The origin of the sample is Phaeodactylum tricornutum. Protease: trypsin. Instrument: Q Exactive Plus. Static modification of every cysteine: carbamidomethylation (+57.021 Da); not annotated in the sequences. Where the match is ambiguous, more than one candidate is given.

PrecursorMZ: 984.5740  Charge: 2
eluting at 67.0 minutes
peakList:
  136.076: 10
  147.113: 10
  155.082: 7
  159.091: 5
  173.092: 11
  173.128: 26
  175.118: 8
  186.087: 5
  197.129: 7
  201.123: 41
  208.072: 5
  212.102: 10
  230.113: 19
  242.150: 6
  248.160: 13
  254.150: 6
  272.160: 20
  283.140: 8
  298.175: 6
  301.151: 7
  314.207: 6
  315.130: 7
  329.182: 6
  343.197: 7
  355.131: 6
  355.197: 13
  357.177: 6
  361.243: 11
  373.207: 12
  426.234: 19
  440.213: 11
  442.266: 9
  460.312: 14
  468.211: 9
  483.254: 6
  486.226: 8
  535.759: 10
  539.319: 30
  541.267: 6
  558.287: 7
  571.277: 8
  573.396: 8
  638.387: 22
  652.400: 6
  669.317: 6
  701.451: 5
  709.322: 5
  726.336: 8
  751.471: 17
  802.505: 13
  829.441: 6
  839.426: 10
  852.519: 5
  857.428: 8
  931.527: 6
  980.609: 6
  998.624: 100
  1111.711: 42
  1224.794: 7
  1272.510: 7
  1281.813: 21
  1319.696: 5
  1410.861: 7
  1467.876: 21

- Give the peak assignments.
  147.113 = y1 +K | 248.160 = y2 +T | 361.243 = y3 +L | 460.312 = y4 +V | 573.396 = y5 +I | 701.451 = y6 +Q | 802.505 = y7 +T | 998.624 = y9 +PV | 1111.711 = y10 +I | 1224.794 = y11 +I | 1281.813 = y12 +G | 1410.861 = y13 +E | 1467.876 = y14 +G | 201.123 = b2 +SL | 272.160 = b3 +A | 373.207 = b4 +T | 558.287 = b6 +QG | 857.428 = b9 +EGI | 980.609 = y9-18 | 254.150 = b3-18 | 355.197 = b4-18 | 483.254 = b5-18 | 669.317 = b7-18 | 726.336 = b8-18 | 839.426 = b9-18 | 173.128 = a2 | 829.441 = a9 | 155.082 = AT-18 internal | 173.092 = AT internal | 186.087 = QG internal | 197.129 = PV internal | 212.102 = TQ-18 internal | 230.113 = TQ internal | 242.150 = QI internal | 283.140 = ATQ-18 internal | 298.175 = PVT internal | 301.151 = ATQ internal | 314.207 = VLT internal | 315.130 = QGE internal | 329.182 = VTQ internal | 343.197 = TQI internal | 357.177 = GEGI internal | 426.234 = PVTQ internal | 442.266 = VTQI internal | 539.319 = PVTQI internal | 638.387 = PVTQIV internal

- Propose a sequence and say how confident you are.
  1) SLATQGEGIIPVTQIVLTK, 99%

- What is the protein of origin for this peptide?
  Importin N-terminal domain-containing protein (PHATRDRAFT_21667, B7G3I0), residues 582 to 600.

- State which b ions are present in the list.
  b2, b3, b4, b6 and b9.